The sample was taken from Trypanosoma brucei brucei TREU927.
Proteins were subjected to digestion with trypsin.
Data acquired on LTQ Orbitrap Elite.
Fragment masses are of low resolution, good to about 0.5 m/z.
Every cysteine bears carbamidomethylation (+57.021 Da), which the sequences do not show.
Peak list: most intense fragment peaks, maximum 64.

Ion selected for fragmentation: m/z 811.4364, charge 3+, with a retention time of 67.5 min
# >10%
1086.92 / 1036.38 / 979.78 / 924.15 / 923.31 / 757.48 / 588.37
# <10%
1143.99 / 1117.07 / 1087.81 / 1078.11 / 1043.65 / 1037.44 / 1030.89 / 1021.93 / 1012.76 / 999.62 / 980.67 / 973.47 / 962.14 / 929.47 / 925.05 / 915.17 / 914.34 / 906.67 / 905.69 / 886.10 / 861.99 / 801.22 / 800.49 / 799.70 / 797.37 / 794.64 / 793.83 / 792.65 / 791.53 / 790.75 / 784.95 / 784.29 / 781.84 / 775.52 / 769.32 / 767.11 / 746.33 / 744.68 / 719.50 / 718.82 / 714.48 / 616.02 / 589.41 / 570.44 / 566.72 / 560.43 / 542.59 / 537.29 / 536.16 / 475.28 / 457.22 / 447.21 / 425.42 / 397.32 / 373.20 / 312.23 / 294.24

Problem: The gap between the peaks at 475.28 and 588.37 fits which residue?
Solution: The peaks are 113.09 apart, matching leucine or isoleucine (L/I) with residue mass 113.08.

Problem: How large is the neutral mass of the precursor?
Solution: Neutral mass = 3 × (m/z − 1.00728) = 2431.287 Da.

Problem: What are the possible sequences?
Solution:
1. YPTLIPEGSDLDLLLQKYPEK (prob. 99%)

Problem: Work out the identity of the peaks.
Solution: y3 373.20, b4-H2O 457.22, b4 475.28, b5-H2O 570.44, b5 588.37, b5 iso1 589.41, y20 3+ 757.48, y16 2+ 923.31, y17 2+ 979.78, y18 2+ 1036.38, y19 2+ 1086.92

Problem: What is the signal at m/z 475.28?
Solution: The peak at m/z 475.28 is assigned to b4, which represents the first 4 residues (YPTL), charge 1+.

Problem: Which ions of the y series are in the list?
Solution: y3, y16, y17, y18, y19 and y20.

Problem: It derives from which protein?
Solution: 3-beta hydroxysteroid dehydrogenase/isomerase domain-containing protein (Tb10.05.0070, Q388N6), residues 128 to 148.

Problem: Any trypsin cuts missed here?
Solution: 1 left uncut: after K17.